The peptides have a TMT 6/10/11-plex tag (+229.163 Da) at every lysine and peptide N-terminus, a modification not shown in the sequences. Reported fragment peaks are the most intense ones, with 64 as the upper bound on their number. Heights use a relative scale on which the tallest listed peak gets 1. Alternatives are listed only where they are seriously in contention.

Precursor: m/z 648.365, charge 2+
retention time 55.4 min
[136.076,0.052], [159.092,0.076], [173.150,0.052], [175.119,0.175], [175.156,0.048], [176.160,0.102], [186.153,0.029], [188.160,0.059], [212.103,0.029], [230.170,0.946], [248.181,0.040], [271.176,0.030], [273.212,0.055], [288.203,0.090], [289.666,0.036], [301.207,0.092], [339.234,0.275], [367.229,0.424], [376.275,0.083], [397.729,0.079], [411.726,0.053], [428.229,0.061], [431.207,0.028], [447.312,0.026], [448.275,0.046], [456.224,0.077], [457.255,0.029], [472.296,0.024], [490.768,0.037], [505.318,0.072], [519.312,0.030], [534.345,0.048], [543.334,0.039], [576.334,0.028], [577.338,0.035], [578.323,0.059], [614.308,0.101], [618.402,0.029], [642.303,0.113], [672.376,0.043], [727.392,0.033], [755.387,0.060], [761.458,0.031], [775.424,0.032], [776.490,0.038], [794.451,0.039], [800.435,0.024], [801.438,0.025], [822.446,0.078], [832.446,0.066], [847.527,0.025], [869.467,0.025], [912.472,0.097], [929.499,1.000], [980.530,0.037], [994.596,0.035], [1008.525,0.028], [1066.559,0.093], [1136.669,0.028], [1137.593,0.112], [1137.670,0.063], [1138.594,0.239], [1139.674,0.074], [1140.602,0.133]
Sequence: HPGGPFWIR
Reliability: 99%
PTMs: only the fixed ones | Theoretical neutral mass: 1294.7138 Da | Residues the ladder does not order: P5-F6
Matched peaks: 929.499 (y8), 230.170 (tag ion), 367.229 (b1), 339.234 (a1), 175.119 (y1), 642.303 (PGGPFW internal), 912.472 (y8-17), 288.203 (y2), 822.446 (b6), 456.224 (PGGPF internal), 159.092 (W immonium), 832.446 (y7), 578.323 (b4), 411.726 (b6(2+)), 794.451 (a6), 980.530 (a7), 289.666 (b4(2+)), 775.424 (y6), 271.176 (y2-17), 212.103 (PGG internal), 457.255 (y3-17), 1008.525 (b7), 431.207 (PFW internal)

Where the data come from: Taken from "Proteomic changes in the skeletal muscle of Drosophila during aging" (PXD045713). The sample is from Drosophila melanogaster. Sample conditions: run type: fraction series; strain: w1118; material: thorax (skeletal muscle), male; mixed conditions: age 1 week and 8 weeks; fraction: 7. The sample was digested using trypsin. These are HCD spectra acquired on Orbitrap Fusion.